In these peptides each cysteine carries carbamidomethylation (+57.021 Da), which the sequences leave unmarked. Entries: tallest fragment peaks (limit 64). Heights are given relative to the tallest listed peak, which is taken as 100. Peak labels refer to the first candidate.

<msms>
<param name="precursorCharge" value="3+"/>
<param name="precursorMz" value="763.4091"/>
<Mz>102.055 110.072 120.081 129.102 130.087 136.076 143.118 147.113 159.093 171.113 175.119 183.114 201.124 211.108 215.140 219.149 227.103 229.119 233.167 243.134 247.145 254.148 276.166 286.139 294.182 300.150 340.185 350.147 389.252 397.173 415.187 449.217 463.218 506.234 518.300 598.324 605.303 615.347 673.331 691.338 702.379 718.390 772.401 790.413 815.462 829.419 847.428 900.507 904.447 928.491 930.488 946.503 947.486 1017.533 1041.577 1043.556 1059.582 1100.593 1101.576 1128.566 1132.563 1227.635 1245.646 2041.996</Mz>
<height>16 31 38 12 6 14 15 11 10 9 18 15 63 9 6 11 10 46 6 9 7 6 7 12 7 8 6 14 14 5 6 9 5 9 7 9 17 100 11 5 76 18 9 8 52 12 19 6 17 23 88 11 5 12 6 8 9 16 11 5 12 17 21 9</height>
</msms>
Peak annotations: y1 +R 175.119, y2 +T 276.166, y3 +I 389.252, y4 +E 518.300, y5 +P 615.347, y6 +S 702.379, y7 +L 815.462, y8 +D 930.488, y10 +GI 1100.593, b2 +EV 229.119, b6 691.338, b7 +V 790.413, b8 +G 847.428, b9 +V 946.503, b10 +L 1059.582, b12 +EG 1245.646, y5-NH3 598.324, b2-H2O 211.108, b6-H2O 673.331, b7-H2O 772.401, b8-H2O 829.419, b9-H2O 928.491, b10-H2O 1041.577, b12-H2O 1227.635, a1 102.055, a2 201.124, GI-CO internal 143.118, GI internal 171.113, IT internal 215.140, PE internal 227.103, LE internal 243.134, GID internal 286.139, PEI internal 340.185, PDH internal 350.147, PDHV internal 449.217, PDHVG internal 506.234, PDHVGV internal 605.303, H immonium 110.072
Best hit: EVLPDHVGVLEGIDLSPEITR
Probability: 99%
Next best: none in contention
Calculated monoisotopic mass: 2287.2060 Da | Precursor mass error: -0.2 ppm | Explained intensity: 75% | Bond coverage: 16 of 20 | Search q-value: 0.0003 | Source protein: RCG25289 (Epm2aip1, A6I3J2) | Organism: Rattus norvegicus | Stretches of unproven order: E1-V2, L3-H6

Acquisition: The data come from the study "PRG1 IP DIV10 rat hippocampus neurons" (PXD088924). The sample originates from Rattus norvegicus. The sample: material: primary hippocampal neurons, immunoprecipitate; time: 10 days in vitro. enzyme=trypsin. Spectra were acquired on Q Exactive HF-X. Peaks come from MaxQuant's processed lists, in which most multiply charged fragments are given as 1+.